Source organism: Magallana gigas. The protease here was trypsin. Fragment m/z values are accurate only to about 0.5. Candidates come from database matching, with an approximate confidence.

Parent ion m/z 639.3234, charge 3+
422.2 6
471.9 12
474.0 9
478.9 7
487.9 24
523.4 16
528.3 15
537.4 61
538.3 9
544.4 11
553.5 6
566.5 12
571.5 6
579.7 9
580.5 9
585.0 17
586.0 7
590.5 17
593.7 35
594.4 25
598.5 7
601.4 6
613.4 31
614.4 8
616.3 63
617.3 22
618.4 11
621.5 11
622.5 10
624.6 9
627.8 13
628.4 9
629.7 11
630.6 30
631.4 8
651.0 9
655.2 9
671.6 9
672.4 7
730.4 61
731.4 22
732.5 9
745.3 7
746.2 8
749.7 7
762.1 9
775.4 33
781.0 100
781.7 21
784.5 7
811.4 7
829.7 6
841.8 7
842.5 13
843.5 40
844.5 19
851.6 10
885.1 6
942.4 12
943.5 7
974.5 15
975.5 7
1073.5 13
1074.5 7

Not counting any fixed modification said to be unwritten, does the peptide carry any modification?
No modification to report.

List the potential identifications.
VGHGTLDMYVLNPVADSK [0.99]

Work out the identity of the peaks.
616.3 = y6, 730.4 = y7, 537.4 = b10 2+, 843.5 = y8, 593.7 = b11 2+, 775.4 = b15-H2O 2+, 487.9 = b9 2+, 617.3 = y6 iso1, 731.4 = y7 iso1, 844.5 = y8 iso1, 585.0 = b11-H2O 2+, 974.5 = b9, 528.3 = b10-H2O 2+, 1073.5 = b10, 471.9 = y9 2+, 942.4 = y9, 651.0 = b12 2+, 943.5 = y9 iso1, 1074.5 = b10 iso1, 784.5 = b15 2+, 811.4 = b8, 478.9 = b9-H2O 2+, 975.5 = b9 iso1, 422.2 = y8 2+, 553.5 = y10 2+

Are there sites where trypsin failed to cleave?
None present.